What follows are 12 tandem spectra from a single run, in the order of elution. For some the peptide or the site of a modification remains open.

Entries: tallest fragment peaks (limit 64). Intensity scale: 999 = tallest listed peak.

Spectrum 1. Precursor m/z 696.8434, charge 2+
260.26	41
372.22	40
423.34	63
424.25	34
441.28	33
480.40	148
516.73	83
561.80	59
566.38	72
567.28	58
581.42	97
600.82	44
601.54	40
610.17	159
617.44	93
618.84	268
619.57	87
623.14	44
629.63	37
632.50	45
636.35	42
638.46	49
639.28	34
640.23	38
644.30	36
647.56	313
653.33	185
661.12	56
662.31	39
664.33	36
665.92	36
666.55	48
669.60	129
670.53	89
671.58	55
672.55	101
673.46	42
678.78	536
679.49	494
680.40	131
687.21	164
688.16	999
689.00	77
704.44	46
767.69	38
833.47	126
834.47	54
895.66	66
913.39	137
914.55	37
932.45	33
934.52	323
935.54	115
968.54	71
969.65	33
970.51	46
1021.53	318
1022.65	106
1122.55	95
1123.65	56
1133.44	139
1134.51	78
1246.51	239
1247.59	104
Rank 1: VGNTSTESHGYLK
Confidence: 0.99
Competing matches: nothing close
Share of listed intensity explained: 54%; From protein: Band 7 domain-containing protein (A0A8W8L6N7); Protein's organism: Magallana gigas; Stretches of unproven order: none
Peaks accounted for: 260.26 -> y2, 372.22 -> b4, 423.34 -> y3, 441.28 -> b5-H2O, 480.40 -> y4, 561.80 -> y10 2+, 617.44 -> y5, 618.84 -> y11 2+, 647.56 -> y12 2+, 688.16 -> parent-H2O 2+, 704.44 -> y6, 833.47 -> y7, 834.47 -> y7 iso1, 913.39 -> b9, 914.55 -> b9 iso1, 934.52 -> y8, 935.54 -> y8 iso1, 970.51 -> b10, 1021.53 -> y9, 1022.65 -> y9 iso1, 1122.55 -> y10, 1123.65 -> y10 iso1, 1133.44 -> b11, 1134.51 -> b11 iso1, 1246.51 -> b12, 1247.59 -> b12 iso1

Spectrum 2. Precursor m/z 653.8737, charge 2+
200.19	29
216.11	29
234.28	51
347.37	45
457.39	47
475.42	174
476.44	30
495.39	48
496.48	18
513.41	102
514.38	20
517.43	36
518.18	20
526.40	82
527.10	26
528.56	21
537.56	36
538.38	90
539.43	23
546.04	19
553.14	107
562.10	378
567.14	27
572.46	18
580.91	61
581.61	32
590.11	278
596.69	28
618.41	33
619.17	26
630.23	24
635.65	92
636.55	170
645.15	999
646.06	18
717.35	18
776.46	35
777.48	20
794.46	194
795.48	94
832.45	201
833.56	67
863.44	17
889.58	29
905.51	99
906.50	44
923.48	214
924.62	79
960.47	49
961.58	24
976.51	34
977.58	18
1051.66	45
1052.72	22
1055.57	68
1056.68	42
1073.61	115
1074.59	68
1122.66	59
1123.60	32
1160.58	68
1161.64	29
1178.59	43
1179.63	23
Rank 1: AIAKEGFDKISK
Confidence: 0.99
Competing matches: nothing close
Share of listed intensity explained: 79%; Stretches of unproven order: G6-F7
Peaks accounted for: 216.11 -> y2-H2O, 234.28 -> y2, 347.37 -> y3, 457.39 -> y4-H2O, 475.42 -> y4, 476.44 -> y4 iso1, 495.39 -> b5-H2O, 513.41 -> b5, 514.38 -> b5 iso1, 526.40 -> y9 2+, 553.14 -> b6-NH3 or y10-H2O 2+, 562.10 -> y10 2+, 590.11 -> y5, 618.41 -> y11 2+, 645.15 -> parent-H2O 2+, 717.35 -> b7, 776.46 -> y7-H2O, 794.46 -> y7, 795.48 -> y7 iso1, 832.45 -> b8, 833.56 -> b8 iso1, 905.51 -> y8-H2O, 923.48 -> y8, 924.62 -> y8 iso1, 960.47 -> b9, 961.58 -> b9 iso1, 1051.66 -> y9, 1052.72 -> y9 iso1, 1055.57 -> b10-H2O, 1073.61 -> b10, 1074.59 -> b10 iso1, 1122.66 -> y10, 1123.60 -> y10 iso1, 1160.58 -> b11, 1161.64 -> b11 iso1

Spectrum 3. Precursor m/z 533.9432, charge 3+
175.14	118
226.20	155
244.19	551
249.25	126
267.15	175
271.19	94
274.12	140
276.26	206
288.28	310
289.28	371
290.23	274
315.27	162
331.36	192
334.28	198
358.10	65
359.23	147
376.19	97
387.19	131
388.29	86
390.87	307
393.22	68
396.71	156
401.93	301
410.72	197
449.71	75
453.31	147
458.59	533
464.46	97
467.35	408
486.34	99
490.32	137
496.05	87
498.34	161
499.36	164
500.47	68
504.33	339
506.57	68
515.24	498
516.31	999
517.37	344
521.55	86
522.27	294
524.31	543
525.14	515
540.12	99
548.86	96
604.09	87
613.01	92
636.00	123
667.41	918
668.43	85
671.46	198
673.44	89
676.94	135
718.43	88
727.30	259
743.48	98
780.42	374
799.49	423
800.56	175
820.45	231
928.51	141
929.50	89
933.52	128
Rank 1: GGGSANKTFLYQQTK
Confidence: 0.99
Competing matches: nothing close
Share of listed intensity explained: 40%; Stretches of unproven order: G3-S4, N6-T8
Peaks accounted for: 334.28 -> y5 2+, 358.10 -> y3-H2O, 359.23 -> y3-NH3, 376.19 -> y3, 390.87 -> y6 2+, 401.93 -> b9-H2O 2+, 410.72 -> b9 2+, 464.46 -> y7 2+, 467.35 -> b10 2+, 486.34 -> y4-H2O, 504.33 -> y4, 515.24 -> y8 2+ or y14 3+, 548.86 -> b11 2+, 604.09 -> b12-H2O 2+, 613.01 -> b12 2+, 636.00 -> y10 2+, 667.41 -> y5, 668.43 -> y5 iso1, 671.46 -> y11 2+, 673.44 -> b8, 676.94 -> b13 2+, 727.30 -> b14 2+, 743.48 -> y13 2+, 780.42 -> y6, 820.45 -> b9, 933.52 -> b10

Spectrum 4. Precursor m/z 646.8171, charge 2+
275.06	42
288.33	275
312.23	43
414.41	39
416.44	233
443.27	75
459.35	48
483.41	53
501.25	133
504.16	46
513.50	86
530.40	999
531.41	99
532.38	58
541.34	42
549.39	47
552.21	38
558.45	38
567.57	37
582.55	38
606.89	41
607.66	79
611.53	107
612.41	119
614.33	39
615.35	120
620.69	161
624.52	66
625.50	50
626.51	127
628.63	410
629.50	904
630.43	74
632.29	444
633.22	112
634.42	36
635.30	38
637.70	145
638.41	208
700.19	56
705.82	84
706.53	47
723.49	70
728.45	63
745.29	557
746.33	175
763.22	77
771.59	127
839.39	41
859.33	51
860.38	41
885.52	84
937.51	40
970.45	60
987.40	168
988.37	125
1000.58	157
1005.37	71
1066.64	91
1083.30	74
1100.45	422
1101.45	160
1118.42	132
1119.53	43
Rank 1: EYDNQINQIR
Confidence: 0.99
Competing matches: nothing close
Share of listed intensity explained: 31%; Stretches of unproven order: Q5-I6, I9-R10
Peaks accounted for: 288.33 -> y2, 416.44 -> y3, 530.40 -> y4, 531.41 -> y4 iso1, 582.55 -> y9 2+, 626.51 -> y5-NH3, 632.29 -> b5-H2O, 633.22 -> b5-H2O iso1, 771.59 -> y6, 885.52 -> y7, 1000.58 -> y8

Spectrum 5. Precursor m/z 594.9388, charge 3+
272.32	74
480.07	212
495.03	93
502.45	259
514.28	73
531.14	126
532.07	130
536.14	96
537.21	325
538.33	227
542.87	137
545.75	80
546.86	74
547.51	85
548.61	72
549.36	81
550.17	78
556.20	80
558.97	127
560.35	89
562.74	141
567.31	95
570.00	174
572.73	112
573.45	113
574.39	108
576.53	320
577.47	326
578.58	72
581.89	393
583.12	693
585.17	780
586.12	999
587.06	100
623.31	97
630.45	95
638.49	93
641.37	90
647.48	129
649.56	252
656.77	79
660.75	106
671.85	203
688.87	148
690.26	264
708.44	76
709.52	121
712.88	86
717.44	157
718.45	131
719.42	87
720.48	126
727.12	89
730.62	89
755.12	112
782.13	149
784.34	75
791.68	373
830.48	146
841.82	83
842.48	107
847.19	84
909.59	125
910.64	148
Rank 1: SDDATLSGSQTAM[Oxidation]PVMR
Confidence: 0.85
Competing matches: nothing close
Share of listed intensity explained: 11%; Stretches of unproven order: S1-T5, L6-S7, G8-T11, P14-R17
Peaks accounted for: 502.45 -> y4, 547.51 -> y10 2+, 641.37 -> b13 2+, 647.48 -> y12 2+, 649.56 -> y5, 690.26 -> b14 2+ or b7, 720.48 -> y6

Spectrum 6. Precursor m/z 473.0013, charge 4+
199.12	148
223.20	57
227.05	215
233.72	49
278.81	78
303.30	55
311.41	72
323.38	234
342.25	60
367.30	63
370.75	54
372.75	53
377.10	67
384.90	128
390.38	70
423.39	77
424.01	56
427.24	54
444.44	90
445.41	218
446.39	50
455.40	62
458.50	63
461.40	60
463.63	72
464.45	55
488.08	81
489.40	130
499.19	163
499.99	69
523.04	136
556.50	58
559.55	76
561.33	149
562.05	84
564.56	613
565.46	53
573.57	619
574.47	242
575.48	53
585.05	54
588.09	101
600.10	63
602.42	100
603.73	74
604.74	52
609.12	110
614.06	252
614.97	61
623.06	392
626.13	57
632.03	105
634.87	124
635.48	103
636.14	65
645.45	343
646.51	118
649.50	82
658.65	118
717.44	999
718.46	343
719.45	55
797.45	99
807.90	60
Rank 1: EALIM[Oxidation]AKAAEDLRNEAK
Confidence: 0.90
Competing matches: nothing close
Share of listed intensity explained: 17%; From protein: Troponin I (A0A8W8N7X0); Protein's organism: Magallana gigas; Stretches of unproven order: E1-I4, K7-A9, E10-K17
Peaks accounted for: 427.24 -> b4, 458.50 -> b9 2+, 488.08 -> y8 2+, 614.06 -> y11-H2O 2+, 623.06 -> y11 2+, 645.45 -> b6, 646.51 -> b6 iso1, 649.50 -> y12-H2O 2+, 658.65 -> y12 2+

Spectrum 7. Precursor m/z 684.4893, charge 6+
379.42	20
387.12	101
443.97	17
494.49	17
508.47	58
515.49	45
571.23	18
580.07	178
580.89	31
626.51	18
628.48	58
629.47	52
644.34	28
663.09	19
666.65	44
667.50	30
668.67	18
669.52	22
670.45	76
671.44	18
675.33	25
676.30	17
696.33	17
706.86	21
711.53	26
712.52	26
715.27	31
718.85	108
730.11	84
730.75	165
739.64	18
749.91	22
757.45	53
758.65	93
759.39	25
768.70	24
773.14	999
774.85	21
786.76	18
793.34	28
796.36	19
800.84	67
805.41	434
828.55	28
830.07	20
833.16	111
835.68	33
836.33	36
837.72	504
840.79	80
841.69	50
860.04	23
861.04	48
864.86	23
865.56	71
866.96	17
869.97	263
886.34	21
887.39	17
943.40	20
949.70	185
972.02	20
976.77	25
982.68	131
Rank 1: AKSEVLEEEGLSQSHEFYHALTEDDVPDEAENMKPK
Confidence: 0.60
Competing matches: nothing close
Peaks accounted for: 515.49 -> b5, 580.07 -> y10 2+, 628.48 -> b6, 757.45 -> b7

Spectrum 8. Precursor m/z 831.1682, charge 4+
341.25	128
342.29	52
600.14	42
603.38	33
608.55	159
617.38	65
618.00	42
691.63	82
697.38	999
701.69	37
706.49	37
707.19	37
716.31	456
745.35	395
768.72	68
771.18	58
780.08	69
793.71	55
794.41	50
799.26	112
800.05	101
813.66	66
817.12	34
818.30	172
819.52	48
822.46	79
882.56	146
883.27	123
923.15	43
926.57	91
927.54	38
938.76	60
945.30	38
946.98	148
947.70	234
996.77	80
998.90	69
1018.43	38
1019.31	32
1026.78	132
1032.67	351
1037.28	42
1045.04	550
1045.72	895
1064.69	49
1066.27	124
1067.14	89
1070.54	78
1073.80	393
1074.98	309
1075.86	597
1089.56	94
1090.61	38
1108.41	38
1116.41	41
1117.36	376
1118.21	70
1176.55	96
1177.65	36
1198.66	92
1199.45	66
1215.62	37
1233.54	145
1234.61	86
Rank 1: INTNLKEIYSGPVENNSENYEHIAQAVFK
Confidence: 0.99
Competing matches: nothing close
Share of listed intensity explained: 46%; From protein: Acyl-CoA dehydrogenase family member 9, mitochondrial (A0A8W8LL99); Protein's organism: Magallana gigas; Stretches of unproven order: I1-I8, P12-V13, N15-N19, Y20-K29
Peaks accounted for: 603.38 -> y10 2+, 617.38 -> b11 2+, 697.38 -> y18 3+, 716.31 -> y19 3+, 745.35 -> y20 3+, 780.08 -> b14 2+, 882.56 -> y15 2+, 926.57 -> b8, 927.54 -> b8 iso1, 946.98 -> y16 2+, 1045.04 -> y18 2+, 1073.80 -> y19 2+, 1089.56 -> b9, 1090.61 -> b9 iso1, 1117.36 -> y20 2+, 1176.55 -> b10, 1177.65 -> b10 iso1, 1198.66 -> y21 2+, 1215.62 -> b11-H2O, 1233.54 -> b11, 1234.61 -> b11 iso1

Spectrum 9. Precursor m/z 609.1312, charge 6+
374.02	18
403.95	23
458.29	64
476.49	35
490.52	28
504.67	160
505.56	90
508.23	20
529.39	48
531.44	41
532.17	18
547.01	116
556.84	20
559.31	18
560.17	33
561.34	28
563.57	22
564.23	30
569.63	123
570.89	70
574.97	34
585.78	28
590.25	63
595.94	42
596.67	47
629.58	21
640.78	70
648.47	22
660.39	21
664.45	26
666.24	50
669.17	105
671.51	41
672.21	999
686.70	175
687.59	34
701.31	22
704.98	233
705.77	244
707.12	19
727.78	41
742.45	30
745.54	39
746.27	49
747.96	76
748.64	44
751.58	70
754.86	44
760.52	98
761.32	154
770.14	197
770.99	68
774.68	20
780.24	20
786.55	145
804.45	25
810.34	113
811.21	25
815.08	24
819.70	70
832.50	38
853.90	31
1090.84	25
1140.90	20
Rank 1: FAKEENLFLMADEVYQHNVYAEGSAFHSFKK
Confidence: 0.90
Competing matches: nothing close
Share of listed intensity explained: 31%; From protein: alanine transaminase (CGI_10016485, K1QAF3); Protein's organism: Magallana gigas; Stretches of unproven order: F1-L7, F8-L9, M10-D12, V14-V19, Y20-A21, G23-K31
Peaks accounted for: 458.29 -> b4-H2O, 504.67 -> y9 2+, 547.01 -> b9 2+, 569.63 -> y10 2+, 686.70 -> y12 2+, 701.31 -> b6-H2O, 704.98 -> y18 3+, 705.77 -> b12 2+, 760.52 -> b19 3+, 770.14 -> b13 2+, 832.50 -> b7

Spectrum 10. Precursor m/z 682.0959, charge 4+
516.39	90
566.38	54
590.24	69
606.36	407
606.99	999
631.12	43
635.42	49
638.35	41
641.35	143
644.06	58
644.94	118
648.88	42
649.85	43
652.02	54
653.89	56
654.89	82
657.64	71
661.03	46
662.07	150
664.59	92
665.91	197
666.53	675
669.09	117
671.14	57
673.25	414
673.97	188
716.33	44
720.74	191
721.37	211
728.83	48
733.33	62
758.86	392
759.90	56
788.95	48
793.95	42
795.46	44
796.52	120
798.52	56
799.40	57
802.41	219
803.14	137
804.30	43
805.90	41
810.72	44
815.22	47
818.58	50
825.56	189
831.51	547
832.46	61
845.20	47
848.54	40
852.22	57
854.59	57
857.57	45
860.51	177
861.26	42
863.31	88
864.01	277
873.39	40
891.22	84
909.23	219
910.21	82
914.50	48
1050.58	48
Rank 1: MSSM[Oxidation]LIDDPKYSWLKDLGLGPTNK
Confidence: 0.65
Competing matches: M[Oxidation]SSMLIDDPKYSWLKDLGLGPTNK (0.30)
Peaks accounted for (top candidate): 516.39 -> y5, 566.38 -> b5, 606.36 -> y16 3+, 644.94 -> y17 3+, 758.86 -> y20 3+, 796.52 -> y14 2+, 799.40 -> y8, 860.51 -> y15 2+ or b23 3+, 909.23 -> y16 2+ or b8, 914.50 -> y9

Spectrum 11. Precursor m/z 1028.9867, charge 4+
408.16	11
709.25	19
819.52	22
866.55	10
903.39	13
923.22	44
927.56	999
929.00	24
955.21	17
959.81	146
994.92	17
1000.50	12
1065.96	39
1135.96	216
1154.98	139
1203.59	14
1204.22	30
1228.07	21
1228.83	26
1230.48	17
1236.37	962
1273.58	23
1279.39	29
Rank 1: DYEPFGPLVNSEFYPGWLDHWGYPHSTVNLDVFSK
Confidence: 0.90
Competing matches: nothing close
Share of listed intensity explained: 54%; Stretches of unproven order: D1-Y2, P4-F5, P7-Y14, P15-K35
Peaks accounted for: 408.16 -> b3, 709.25 -> b6, 959.81 -> y24-H2O 3+ or y24-NH3 3+, 1135.96 -> b29 3+ or y29 3+, 1154.98 -> y30 3+, 1228.07 -> y21 2+, 1236.37 -> y32 3+, 1279.39 -> y33 3+

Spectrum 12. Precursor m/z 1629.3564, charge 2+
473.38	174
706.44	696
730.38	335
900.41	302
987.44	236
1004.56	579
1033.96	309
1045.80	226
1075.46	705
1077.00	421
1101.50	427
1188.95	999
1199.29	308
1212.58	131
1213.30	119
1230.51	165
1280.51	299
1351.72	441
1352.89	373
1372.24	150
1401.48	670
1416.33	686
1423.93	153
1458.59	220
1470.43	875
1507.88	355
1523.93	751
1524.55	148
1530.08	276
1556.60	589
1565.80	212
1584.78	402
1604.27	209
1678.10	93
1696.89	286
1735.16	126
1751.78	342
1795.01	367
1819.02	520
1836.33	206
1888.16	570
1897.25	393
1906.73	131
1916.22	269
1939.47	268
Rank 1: FLTSMWMSFVLFMITAYIANLASFLIAR
Confidence: 0.90
Competing matches: nothing close
Share of listed intensity explained: 32%; Stretches of unproven order: F1-V10, L11-I14, T15-A16, N20-A22, S23-R28
Peaks accounted for: 706.44 -> y6, 987.44 -> y9-NH3, 1004.56 -> y9, 1075.46 -> y10, 1188.95 -> y11, 1212.58 -> b10-H2O, 1230.51 -> b10, 1351.72 -> y12, 1352.89 -> y12 iso1, 1523.93 -> y14, 1906.73 -> b16

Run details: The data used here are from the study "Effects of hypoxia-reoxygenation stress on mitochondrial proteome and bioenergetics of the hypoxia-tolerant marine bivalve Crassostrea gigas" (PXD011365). The biological material was derived from Magallana gigas. Gill mitochondria isolated; total proteins separated by 1D PAGE and in-gel trypsin digested (LTQ Orbitrap Classic), or phosphoproteins enriched with Pro-Q Diamond, short 1D PAGE cleanup, in-gel digestion, StageTips; C18 nanoLC, data-dependent CID MS/MS on LTQ Orbitrap Velos. Recorded for this sample: material: gill mitochondria. enzyme=trypsin. MS2 fragmentation method: CID. Fragment m/z values are accurate only to about 0.5.